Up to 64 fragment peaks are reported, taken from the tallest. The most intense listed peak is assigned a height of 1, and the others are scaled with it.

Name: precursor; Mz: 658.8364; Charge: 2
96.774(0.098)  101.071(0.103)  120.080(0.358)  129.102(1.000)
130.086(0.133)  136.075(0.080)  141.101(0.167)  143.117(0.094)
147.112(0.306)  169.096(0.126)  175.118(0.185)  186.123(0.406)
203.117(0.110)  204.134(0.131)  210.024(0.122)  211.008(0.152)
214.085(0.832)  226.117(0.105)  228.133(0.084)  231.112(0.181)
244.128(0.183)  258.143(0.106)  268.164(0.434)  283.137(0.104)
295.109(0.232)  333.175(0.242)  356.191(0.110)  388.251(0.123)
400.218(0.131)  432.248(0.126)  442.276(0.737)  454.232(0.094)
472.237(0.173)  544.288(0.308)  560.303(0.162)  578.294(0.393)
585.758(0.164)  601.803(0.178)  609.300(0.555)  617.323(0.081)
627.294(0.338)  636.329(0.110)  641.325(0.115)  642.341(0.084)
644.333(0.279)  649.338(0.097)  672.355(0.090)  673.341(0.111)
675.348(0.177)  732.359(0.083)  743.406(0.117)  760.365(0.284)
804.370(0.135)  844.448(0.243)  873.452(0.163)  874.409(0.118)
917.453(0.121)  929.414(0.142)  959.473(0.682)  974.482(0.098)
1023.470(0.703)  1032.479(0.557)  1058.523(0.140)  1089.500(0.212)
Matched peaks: y1 (147.112), y3 (388.251), y5 (560.303), y7 (804.370), y8 (917.453), y9 (1032.479), y10^2+ (609.300), b3 (400.218), b5 (642.341), b8 (929.414), y1-H2O (129.102), y1-NH3 (130.086), y2-NH3 (258.143), b2-NH3 (268.164), immonium Q (101.071)
Sequence: VK(cam)DLEDGDLQK
Match confidence: low
Next best: none found

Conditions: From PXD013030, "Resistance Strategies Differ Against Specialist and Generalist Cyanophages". Conditions of this sample: organism: Synechococcus; treatment: cyanophage infection. Protease for the digest: trypsin. Tandem mass spectra were obtained on Q Exactive by means of HCD fragmentation.